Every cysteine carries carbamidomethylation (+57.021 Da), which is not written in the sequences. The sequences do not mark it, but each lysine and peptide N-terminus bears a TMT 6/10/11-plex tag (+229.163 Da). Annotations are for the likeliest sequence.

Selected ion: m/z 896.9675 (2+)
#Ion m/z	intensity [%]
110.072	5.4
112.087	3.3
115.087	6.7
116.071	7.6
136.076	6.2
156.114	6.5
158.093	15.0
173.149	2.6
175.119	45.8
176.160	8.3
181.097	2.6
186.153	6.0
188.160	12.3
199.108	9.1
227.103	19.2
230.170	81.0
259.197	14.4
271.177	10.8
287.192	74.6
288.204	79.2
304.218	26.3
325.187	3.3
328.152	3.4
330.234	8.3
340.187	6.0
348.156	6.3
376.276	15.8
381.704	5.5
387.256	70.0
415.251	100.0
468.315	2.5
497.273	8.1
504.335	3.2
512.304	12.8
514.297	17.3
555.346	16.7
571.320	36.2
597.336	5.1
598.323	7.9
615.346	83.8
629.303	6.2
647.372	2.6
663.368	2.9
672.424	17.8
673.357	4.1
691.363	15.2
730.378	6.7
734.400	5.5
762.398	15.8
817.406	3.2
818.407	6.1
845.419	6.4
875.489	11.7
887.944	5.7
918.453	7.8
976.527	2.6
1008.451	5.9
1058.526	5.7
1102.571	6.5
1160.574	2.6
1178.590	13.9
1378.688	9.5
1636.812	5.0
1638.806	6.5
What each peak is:
112.087 → immonium R-NH3
136.076 → immonium Y
158.093 → y1-NH3
175.119 → y1
181.097 → internal TP-H2O
199.108 → internal TP
227.103 → internal PE
230.170 → whole tag
259.197 → a1
271.177 → y2-NH3
287.192 → b1
288.204 → y2
328.152 → internal TPE
340.187 → internal PEL
348.156 → internal P(ox)YA
387.256 → a2
415.251 → b2
497.273 → y4-NH3
514.297 → y4
597.336 → y5-H2O
598.323 → y5-NH3
615.346 → y5
663.368 → a4
673.357 → b4-H2O
691.363 → b4
730.378 → y6
734.400 → a5
762.398 → b5
817.406 → y7
875.489 → b6
918.453 → y8
976.527 → b7
1102.571 → y10
1160.574 → b9-H2O
1178.590 → b9
1378.688 → y12
Leading candidate: GQP(ox)YAITSDTPELR
Confidence in the match: 0.40
Also possible: none in contention
Observed mass: 1791.920 Da

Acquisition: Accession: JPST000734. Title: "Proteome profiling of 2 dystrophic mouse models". Sample source (organism): Mus musculus. Experimental condition: strain: C57BL/6 background; material: tibialis anterior muscle; health: mixed: healthy and Duchenne muscular dystrophy models; time: 80 weeks of age; multiplexed genotypes: wild type, mdx, mdx52 (3 mice each); fraction: IEF fraction 37. The digestion used trypsin. Precursors were fragmented using HCD; instrument: Q Exactive.